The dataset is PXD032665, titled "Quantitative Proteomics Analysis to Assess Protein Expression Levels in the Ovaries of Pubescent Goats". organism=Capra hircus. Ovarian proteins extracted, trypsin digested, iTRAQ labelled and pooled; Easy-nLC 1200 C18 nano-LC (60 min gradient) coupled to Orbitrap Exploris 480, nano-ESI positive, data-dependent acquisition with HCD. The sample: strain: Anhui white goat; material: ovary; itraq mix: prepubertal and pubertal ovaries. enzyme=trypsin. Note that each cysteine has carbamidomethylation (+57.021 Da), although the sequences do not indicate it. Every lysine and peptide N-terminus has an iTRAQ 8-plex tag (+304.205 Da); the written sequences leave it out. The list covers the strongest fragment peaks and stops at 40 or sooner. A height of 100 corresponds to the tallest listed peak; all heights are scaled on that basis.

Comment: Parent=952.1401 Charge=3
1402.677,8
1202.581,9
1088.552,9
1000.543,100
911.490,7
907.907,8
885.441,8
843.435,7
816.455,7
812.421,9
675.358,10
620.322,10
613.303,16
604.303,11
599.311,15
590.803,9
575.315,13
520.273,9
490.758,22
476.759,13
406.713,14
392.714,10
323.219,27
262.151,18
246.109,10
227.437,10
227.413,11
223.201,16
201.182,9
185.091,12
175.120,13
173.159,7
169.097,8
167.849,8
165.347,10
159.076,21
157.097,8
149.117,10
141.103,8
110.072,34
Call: TGSPAPSADHVQEASDPSLQALESR
Certainty: highly likely
Modified residues: only the fixed ones | Matched intensity: 51% | Precursor neutral mass: 2853.398 Da
Peaks accounted for:
  1000.543 y9+
  110.072 imm(H)
  159.076 SA internal
  262.151 y2+
  613.303 b10++
  575.315 y5+
  175.120 y1+
  185.091 SP internal
  604.303 b10-H2O++
  1088.552 b9+
  1402.677 y13+
  169.097 PA internal
  141.103 PA-CO internal
  157.097 SP-CO internal
  816.455 y7+